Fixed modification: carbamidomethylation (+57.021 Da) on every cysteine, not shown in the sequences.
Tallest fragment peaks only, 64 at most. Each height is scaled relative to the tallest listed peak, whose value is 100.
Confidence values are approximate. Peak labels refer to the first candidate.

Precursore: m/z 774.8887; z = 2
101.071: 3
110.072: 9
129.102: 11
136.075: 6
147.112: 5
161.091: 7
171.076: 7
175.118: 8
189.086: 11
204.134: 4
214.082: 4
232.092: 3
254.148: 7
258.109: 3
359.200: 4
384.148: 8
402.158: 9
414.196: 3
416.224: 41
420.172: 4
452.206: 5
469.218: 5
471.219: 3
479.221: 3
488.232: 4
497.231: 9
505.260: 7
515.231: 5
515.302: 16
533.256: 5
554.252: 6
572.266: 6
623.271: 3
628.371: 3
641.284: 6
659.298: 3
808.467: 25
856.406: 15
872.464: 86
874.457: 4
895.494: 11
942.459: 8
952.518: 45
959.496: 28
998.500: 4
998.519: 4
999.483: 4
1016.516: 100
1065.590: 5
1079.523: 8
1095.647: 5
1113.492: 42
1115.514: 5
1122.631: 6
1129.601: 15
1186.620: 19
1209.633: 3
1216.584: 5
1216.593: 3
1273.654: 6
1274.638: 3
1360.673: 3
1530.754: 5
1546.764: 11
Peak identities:
- y1 +R, 175.118
- y3 +SP, 359.200
- y4 +G, 416.224
- y6 +IV, 628.371
- y8 +PM[+15.9949], 872.464
- y9 +S, 959.496
- y10 +G, 1016.516
- y11 +L, 1129.601
- y12 +G, 1186.620
- y13 +S, 1273.654
- y14 +S, 1360.673
- b2 +TS, 189.086
- b5 +SSG, 420.172
- b6 +L, 533.256
- y8-CH4SO, 808.467
- y9-CH4SO, 895.494
- y10-CH4SO, 952.518
- y10-H2O, 998.500
- y10-NH3, 999.483
- b2-H2O, 171.076
- b3-H2O, 258.109
- b5-H2O, 402.158
- b7-H2O, 572.266
- b8-H2O, 659.298
- a2, 161.091
- a6, 505.260
- int(SSG-H2O), 214.082
- int(SSG), 232.092
Call: TSSSGLGSPM[+15.9949]IVGSPR
Probability correct: 85%
Competing matches: TSSSGLGSP[+15.9949]MIVGSPR (confidence 10%)
PTMs: oxidation on M10; Molecular formula: C63H109N19O24S; Precursor mass error: +1.0 ppm; Matched intensity: 65%; Cleavages seen: 11 of 15; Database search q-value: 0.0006; Peptide ends: one end was not made by the enzyme; Order taken from the database: T1-S2, P9-M10, I11-V12, S14-P15

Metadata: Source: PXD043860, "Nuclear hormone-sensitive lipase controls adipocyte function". This one is from Homo sapiens. The protease used was trypsin. Instrument used: Q Exactive. Peaks come from MaxQuant's processed lists, in which most multiply charged fragments are given as 1+.